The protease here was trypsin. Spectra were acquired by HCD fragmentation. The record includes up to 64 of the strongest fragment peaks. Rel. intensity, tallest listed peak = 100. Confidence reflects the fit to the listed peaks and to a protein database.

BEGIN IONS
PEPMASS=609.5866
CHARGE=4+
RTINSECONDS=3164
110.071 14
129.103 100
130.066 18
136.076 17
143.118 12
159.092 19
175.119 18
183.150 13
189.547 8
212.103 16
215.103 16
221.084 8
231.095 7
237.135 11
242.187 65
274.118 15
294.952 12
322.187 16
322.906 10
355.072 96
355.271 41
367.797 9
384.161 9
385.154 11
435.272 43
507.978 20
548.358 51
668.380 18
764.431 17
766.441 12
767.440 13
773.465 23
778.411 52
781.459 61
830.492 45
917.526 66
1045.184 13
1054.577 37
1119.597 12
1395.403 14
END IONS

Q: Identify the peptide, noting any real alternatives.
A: IKIPNSGAVDWTVHSGPQLLFR (secure)

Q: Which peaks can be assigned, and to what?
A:
y1 175.119
y2 322.187
y3 435.272
y4 548.358
y6 773.465
y7 830.492
y8 917.526
y9 1054.577
y13++ 778.411
b2 242.187
b3 355.271
b8 781.459
b8-NH3 764.431
internal PN 212.103
internal VD 215.103
internal VH 237.135
immonium H 110.071
immonium W 159.092

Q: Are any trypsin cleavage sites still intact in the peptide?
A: n = 1; after K2.